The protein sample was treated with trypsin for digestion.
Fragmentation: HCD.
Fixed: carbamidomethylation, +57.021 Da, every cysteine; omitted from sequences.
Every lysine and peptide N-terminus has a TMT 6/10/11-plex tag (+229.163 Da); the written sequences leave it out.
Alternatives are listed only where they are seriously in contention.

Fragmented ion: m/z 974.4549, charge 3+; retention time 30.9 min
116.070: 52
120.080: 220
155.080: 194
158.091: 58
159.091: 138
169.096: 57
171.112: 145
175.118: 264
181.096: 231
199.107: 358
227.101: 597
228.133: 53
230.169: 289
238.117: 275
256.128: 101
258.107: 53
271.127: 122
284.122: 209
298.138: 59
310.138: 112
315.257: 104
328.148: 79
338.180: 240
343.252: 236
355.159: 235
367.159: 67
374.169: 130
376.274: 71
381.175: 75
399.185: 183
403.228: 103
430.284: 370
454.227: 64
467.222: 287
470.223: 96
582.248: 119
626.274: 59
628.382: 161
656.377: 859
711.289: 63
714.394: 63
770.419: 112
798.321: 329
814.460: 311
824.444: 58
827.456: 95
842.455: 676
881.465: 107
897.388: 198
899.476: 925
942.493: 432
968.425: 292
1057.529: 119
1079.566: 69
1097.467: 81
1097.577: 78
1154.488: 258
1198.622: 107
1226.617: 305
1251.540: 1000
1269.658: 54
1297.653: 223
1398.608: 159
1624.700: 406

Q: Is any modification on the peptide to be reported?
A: No.

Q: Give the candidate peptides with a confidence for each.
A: LSPEWGPTEAPEFPGEAVSEDEYR
Confidence: 99%

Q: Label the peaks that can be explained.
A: 175.118 is y1, 338.180 is y2, 467.222 is y3, 582.248 is y4, 711.289 is y5, 798.321 is y6, 897.388 is y7, 968.425 is y8, 1097.467 is y9, 1154.488 is y10, 1251.540 is y11, 626.274 is y11++, 1398.608 is y12, 1624.700 is y14, 343.252 is b1, 430.284 is b2, 656.377 is b4, 842.455 is b5, 899.476 is b6, 1097.577 is b8, 1226.617 is b9, 1297.653 is b10, 158.091 is y1-NH3, 824.444 is b5-H2O, 881.465 is b6-H2O, 1079.566 is b8-H2O, 315.257 is a1, 628.382 is a4, 814.460 is a5, 1198.622 is a9, 1269.658 is a10, 155.080 is internal-GP, 169.096 is internal-AP, 171.112 is internal-AV, 181.096 is internal-PT-H2O, 199.107 is internal-PT, 227.101 is internal-PE, 238.117 is internal-GPT-H2O, 256.128 is internal-GPT, 258.107 is internal-GEA, 284.122 is internal-PGE, 298.138 is internal-EAP, 310.138 is internal-PTE-H2O, 328.148 is internal-PTE, 355.159 is internal-PGEA, 374.169 is internal-PEF, 399.185 is internal-PTEA, 454.227 is internal-PGEAV, 120.080 is imm F, 159.091 is imm W, 230.169 is intact tag